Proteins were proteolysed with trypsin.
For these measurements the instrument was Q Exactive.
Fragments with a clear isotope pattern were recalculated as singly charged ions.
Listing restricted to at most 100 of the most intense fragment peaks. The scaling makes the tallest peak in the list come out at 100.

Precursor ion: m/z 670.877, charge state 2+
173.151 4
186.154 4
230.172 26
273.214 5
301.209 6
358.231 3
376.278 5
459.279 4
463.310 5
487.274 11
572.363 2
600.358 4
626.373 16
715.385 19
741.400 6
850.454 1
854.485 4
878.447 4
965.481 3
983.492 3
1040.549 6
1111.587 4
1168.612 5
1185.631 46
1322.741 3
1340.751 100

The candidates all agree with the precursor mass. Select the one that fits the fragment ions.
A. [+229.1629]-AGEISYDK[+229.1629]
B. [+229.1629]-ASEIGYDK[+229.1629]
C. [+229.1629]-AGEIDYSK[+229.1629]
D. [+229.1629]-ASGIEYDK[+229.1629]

C. The b and y ions that match come to 10 for A, 5 for B, 13 for C and 5 for D.

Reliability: 99%
Matched peaks: {"cleaved tag": 230.172, "a1": 273.214, "b1": 301.209, "b2": 358.231, "y1": 376.278, "a3": 459.279, "y2": 463.310, "b3": 487.274, "a4": 572.363, "b4": 600.358, "y3": 626.373, "b5": 715.385, "y4": 741.400, "a6": 850.454, "y5": 854.485, "b6": 878.447, "b7": 965.481, "y7": 1040.549, "precursor": 1340.751}